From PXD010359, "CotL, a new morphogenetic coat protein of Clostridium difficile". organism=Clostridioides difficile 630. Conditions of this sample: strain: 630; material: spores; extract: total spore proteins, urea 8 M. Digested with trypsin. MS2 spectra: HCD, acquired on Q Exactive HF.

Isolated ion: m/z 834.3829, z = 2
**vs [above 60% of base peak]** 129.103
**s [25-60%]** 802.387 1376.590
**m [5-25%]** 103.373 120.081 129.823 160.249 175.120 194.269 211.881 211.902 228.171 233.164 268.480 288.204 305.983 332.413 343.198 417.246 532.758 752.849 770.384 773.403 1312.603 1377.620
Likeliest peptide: VKDEM[Oxidation]EM[Oxidation]QLDELR
Posterior probability: 0.98
Formula: C67H114N18O27S2
Theoretical neutral mass: 1666.7542 Da
Precursor error: -1.8 ppm
Bond coverage: 5 of 12
Source protein: PTS system, glucose-like IIBC component (CD630_30890, Q184S5)
Taxon: Clostridioides difficile
Residues the ladder does not order: V1-K2, E4-D10
Identified fragments:
175.120 y1
228.171 b2
288.204 y2
343.198 b3
417.246 y3
802.387 prec-CH4SO++